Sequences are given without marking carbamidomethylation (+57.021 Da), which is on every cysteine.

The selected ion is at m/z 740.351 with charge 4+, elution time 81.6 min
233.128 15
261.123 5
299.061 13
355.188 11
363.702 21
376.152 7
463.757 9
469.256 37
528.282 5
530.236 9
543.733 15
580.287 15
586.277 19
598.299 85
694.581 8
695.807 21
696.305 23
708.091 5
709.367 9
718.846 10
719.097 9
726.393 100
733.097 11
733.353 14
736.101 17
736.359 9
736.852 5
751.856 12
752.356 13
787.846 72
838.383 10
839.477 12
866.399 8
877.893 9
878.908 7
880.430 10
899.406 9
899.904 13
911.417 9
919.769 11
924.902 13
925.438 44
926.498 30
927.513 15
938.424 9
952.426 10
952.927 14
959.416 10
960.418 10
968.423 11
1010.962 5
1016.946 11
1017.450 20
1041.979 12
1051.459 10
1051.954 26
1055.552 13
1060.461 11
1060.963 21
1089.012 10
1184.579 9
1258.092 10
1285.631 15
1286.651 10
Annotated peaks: y3+ at 469.256, y4+ at 598.299, y5+ at 726.393, y5++ at 363.702, y6+ at 839.477, y7+ at 926.498, y7++ at 463.757, y8+ at 1055.552, y8++ at 528.282, y9+ at 1184.579, y10+ at 1285.631, y14++ at 899.406, y23+++ at 925.438, y4-H2O+ at 580.287, y5-NH3+ at 709.367, y5-NH3++ at 355.188, y18-H2O++ at 1089.012, precursor-NH3++++ at 736.101, internal PY-CO at 233.128, internal PY at 261.123, y14++ isotope at 899.904
Interpretation: SPPYTAFLGNLPYDVTEESIKEFFR with a calcium ion in place of two protons (+37.947 Da); the site is not settled (0.40)
Neutral mass: 2957.375 Da

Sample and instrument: organism=Homo sapiens. The study asks how SIRT6 and the anaphase-promoting complex (APC/C) regulate each other during mitosis. HEK293T cells stably expressing FLAG-tagged SIRT6 or an empty vector were arrested in mitosis with paclitaxel, and anti-FLAG immunoprecipitates were analysed by affinity purification mass spectrometry to find SIRT6 interaction partners. The proteins were cleaved with trypsin. Spectra from Q Exactive HF, fragmentation method HCD.